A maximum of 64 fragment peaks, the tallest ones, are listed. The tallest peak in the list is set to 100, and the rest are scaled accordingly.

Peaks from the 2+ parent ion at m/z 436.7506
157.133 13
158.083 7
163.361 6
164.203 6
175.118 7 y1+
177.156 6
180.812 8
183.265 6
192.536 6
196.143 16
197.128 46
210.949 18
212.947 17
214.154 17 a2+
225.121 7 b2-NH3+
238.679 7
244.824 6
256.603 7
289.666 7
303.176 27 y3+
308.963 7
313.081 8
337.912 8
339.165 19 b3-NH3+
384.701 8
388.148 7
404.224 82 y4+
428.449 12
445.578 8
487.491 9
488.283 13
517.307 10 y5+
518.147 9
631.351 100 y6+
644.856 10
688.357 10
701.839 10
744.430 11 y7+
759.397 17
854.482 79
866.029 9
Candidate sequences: {"QLNLTGAR": 0.99}
Modified residues: none | Calculated mass: 871.4876 Da | Intensity explained: 41% | Backbone bonds with an ion: 6 of 7 | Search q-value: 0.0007 | Neutral mass: 871.487 Da | Order taken from the database: G6-A7

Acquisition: Taxonomy: Arabidopsis thaliana. Co-immunoprecipitation with anti-YFP beads coupled to shotgun proteomics was used to identify proteins bound to the plastid protein MKIP1 in Arabidopsis lines expressing MKIP1-YFP, with untransformed wild-type (Col-0) plants as controls. Three independent experiments with multiple replicate plants were analysed separately. The sample: strain: Col-0; extract: anti-YFP co-immunoprecipitate. The protein sample was treated with trypsin for digestion. Instrument of acquisition: Q Exactive. Where isotope peaks gave a fragment's charge, it was converted to its singly charged m/z.